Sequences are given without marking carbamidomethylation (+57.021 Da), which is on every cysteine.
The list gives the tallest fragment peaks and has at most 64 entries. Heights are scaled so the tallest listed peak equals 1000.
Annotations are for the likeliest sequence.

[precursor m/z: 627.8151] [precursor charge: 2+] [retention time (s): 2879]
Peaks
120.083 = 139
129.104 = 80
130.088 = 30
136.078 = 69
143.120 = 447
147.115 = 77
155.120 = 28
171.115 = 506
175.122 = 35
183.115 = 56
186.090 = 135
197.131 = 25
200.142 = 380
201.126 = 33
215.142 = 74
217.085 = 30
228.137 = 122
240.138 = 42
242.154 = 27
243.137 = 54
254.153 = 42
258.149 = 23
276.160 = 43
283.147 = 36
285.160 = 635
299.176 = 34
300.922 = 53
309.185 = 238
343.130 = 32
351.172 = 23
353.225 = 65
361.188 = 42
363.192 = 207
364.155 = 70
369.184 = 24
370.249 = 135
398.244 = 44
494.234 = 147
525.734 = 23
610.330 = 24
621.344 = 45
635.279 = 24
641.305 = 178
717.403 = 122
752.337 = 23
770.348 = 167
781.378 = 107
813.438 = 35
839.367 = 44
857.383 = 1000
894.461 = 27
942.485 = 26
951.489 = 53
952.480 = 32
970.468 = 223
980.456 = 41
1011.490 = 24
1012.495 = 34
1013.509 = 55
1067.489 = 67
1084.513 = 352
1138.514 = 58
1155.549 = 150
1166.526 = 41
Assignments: 857.383 -> y7, 285.160 -> b3, 171.115 -> b2, 143.120 -> a2, 200.142 -> internal-NI-CO, 1084.513 -> y9, 970.468 -> y8, 363.192 -> y3, 641.305 -> y5, 770.348 -> y6, 1155.549 -> y10, 494.234 -> y4, 120.083 -> imm. F, 370.249 -> a4, 186.090 -> internal-AN, 228.137 -> internal-NI, 129.104 -> y1-H2O, 147.115 -> y1, 364.155 -> internal-SEF, 1067.489 -> y9-NH3, 1138.514 -> y10-NH3, 183.115 -> internal-IS-H2O, 398.244 -> b4, 839.367 -> y7-H2O, 276.160 -> y2, 299.176 -> internal-ANI, 201.126 -> internal-IS, 130.088 -> y1-NH3, 217.085 -> internal-SE, 752.337 -> y6-H2O, 258.149 -> y2-H2O
ID: VANISEFMSEK
Confidence: 0.99
PTMs: none
Monoisotopic mass: 1253.5962 Da
Mass error: +15.5 ppm
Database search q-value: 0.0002
Residues whose order the peaks leave open: none

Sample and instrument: Conditions of this sample: material: bacterial cells; medium: meat simulation medium; time: exponential growth phase. Cleaved with trypsin. Run on Q Exactive HF-X, fragmented with HCD.